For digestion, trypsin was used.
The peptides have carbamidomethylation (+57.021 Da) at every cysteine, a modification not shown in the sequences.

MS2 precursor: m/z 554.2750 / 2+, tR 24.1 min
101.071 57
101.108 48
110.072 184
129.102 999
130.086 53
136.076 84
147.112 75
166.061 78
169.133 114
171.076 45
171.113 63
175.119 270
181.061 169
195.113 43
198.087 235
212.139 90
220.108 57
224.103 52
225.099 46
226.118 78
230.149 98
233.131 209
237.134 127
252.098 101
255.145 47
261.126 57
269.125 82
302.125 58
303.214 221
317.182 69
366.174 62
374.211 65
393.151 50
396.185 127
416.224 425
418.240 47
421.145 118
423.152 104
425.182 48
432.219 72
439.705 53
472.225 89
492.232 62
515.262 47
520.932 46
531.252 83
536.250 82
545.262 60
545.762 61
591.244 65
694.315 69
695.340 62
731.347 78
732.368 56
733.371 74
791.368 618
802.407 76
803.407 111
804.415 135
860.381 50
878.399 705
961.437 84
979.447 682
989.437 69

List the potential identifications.
KTSPYDSGPR
Estimated confidence: near certain

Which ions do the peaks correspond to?
y1 +R 175.119; y4 +SGP 416.224; y5 +D 531.252; y6 +Y 694.315; y7 +P 791.368; y7++ 396.185; y8 +S 878.399; y8++ 439.705; y9 +T 979.447; b2 +KT 230.149; b3 +S 317.182; y2-NH3 255.145; y8-H2O 860.381; y9-H2O 961.437; b2-H2O 212.139; a1 101.108; p-NH3++ 545.762; YDSG internal 423.152; immonium Y 136.076

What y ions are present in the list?
y1, y4, y5, y6, y7, y8 and y9.

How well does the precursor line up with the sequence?
Since the calculated m/z is 554.2751, the error works out to -0.2 ppm.

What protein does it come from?
Glycosaminoglycan xylosylkinase (Fam20b, Q8VCS3), residues 262 to 271.